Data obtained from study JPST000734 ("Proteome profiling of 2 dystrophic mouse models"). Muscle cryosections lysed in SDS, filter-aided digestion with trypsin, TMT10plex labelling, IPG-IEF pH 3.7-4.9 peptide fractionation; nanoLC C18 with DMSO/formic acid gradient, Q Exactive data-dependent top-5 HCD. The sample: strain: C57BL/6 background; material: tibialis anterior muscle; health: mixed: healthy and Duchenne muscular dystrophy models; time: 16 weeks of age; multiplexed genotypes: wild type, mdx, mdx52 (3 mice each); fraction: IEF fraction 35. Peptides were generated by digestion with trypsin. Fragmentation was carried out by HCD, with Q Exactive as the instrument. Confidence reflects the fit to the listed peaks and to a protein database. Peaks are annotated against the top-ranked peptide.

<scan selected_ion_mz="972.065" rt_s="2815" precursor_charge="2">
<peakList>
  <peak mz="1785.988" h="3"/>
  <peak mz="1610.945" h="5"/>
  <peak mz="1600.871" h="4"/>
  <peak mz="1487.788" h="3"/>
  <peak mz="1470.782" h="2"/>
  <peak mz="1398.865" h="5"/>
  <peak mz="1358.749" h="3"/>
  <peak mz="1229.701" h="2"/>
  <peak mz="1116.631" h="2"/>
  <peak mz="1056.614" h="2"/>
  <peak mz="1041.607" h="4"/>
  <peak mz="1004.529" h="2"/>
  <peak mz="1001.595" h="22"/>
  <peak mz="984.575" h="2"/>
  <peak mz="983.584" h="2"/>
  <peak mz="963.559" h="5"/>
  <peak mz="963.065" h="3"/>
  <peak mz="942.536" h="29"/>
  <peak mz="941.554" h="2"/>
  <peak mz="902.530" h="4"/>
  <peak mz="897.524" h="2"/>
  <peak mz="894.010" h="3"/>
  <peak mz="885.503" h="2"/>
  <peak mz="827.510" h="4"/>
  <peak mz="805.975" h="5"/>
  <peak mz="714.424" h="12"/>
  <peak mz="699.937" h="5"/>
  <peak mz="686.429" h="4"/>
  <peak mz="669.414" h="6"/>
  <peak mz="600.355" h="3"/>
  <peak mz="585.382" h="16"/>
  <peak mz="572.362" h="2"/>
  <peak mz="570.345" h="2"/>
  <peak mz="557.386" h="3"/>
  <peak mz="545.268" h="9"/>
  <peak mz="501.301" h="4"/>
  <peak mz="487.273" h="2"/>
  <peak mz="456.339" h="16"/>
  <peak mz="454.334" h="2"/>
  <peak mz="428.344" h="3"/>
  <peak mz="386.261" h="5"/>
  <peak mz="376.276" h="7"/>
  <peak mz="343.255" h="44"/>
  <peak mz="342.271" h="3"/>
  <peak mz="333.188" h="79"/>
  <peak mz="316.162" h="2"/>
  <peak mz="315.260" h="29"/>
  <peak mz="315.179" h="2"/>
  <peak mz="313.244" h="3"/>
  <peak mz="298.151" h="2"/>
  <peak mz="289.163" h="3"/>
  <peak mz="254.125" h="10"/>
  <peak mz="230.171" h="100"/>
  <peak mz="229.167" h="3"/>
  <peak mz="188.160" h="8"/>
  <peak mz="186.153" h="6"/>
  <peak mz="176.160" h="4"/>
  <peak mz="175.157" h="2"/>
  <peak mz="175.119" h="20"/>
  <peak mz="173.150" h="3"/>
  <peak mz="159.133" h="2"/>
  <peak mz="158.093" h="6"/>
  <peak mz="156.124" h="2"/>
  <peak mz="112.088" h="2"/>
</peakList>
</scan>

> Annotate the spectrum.
175.119: y1 +R, 333.188: y3 +GT, 545.268: y5 +PD, 902.530: y6 +K[TMT6plex], 1001.595: y7 +V, 501.301: y7++, 1116.631: y8 +D, 1229.701: y9 +L, 1358.749: y10 +E, 1487.788: y11 +E, 1600.871: y12 +I, 343.255: b1 +[TMT6plex]-I, 456.339: b2 +I, 585.382: b3 +E, 714.424: b4 +E, 827.510: b5 +L, 942.536: b6 +D, 1041.607: b7 +V, 1398.865: b8 +K[TMT6plex], 699.937: b8++, 1610.945: b10 +PD, 805.975: b10++, 158.093: y1-NH3, 315.179: y3-H2O, 316.162: y3-NH3, 885.503: y6-NH3, 983.584: y7-H2O, 984.575: y7-NH3, 315.260: a1, 428.344: a2, 557.386: a3, 686.429: a4, 963.065: prec-H2O++, 963.559: prec-NH3++, 570.345: internal-K[TMT6plex]PD, 572.362: internal-DVK[TMT6plex], 669.414: internal-DVK[TMT6plex]P, 112.088: imm. R-NH3, 230.171: whole tag

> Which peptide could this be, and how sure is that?
[TMT6plex]-IIEELDVK[TMT6plex]PDGTR - 99%

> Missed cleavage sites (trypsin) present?
Missed cleavages: none.

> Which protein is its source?
Collagen alpha-3(VI) chain (Col6a3, E9PWQ3), residues 861 to 873.

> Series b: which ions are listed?
b1, b2, b3, b4, b5, b6, b7, b8 and b10.